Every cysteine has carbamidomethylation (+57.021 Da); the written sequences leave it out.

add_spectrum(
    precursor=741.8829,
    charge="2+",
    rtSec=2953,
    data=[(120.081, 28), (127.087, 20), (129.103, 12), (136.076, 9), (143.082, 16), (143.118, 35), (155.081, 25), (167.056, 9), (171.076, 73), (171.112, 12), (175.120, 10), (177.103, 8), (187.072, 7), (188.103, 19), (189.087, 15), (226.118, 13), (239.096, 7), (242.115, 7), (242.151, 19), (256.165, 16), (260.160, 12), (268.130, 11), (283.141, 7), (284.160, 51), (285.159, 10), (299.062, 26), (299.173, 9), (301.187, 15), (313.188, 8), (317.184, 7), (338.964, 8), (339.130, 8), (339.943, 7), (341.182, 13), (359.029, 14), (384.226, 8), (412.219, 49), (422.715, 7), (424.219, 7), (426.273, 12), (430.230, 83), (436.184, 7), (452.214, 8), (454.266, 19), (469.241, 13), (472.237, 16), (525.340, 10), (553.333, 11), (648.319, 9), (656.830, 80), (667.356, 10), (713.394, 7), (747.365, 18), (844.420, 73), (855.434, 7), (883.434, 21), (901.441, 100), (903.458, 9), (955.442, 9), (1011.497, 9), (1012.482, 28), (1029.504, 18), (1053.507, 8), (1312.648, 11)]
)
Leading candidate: GLP[Oxidation]GLQGPP[Oxidation]GFP[Oxidation]GP[Oxidation]K
Chance of being right: 0.75
Other candidates: none in contention
Precursor neutral mass: 1481.751 Da
Matched peaks:
901.441 → y9
430.230 → y4
656.830 → y13 2+
844.420 → y8
171.076 → internal P[Oxidation]G
284.160 → b3
412.219 → y4-H2O
143.118 → a2
120.081 → immonium F
1012.482 → y10-NH3
155.081 → internal GP
127.087 → internal GP-CO
242.151 → y2-H2O
454.266 → b5
1029.504 → y10
747.365 → y7
256.165 → a3
143.082 → internal P[Oxidation]G-CO
341.182 → b4
469.241 → internal P[Oxidation]GLQG
129.103 → y1-H2O
426.273 → a5
260.160 → y2
171.112 → b2
1312.648 → y13
268.130 → internal GPP[Oxidation]
648.319 → y13-NH3 2+
299.173 → y3-H2O
313.188 → a4
317.184 → y3
422.715 → y8 2+
283.141 → internal QGP

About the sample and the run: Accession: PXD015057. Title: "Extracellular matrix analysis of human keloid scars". Sample source (organism): Homo sapiens. Recorded for this sample: material: dermis (de-epithelialized skin); extract: 4 M guanidine hydrochloride (integral ECM fraction). Cleaved with trypsin. The experiment used Q Exactive as its mass spectrometer.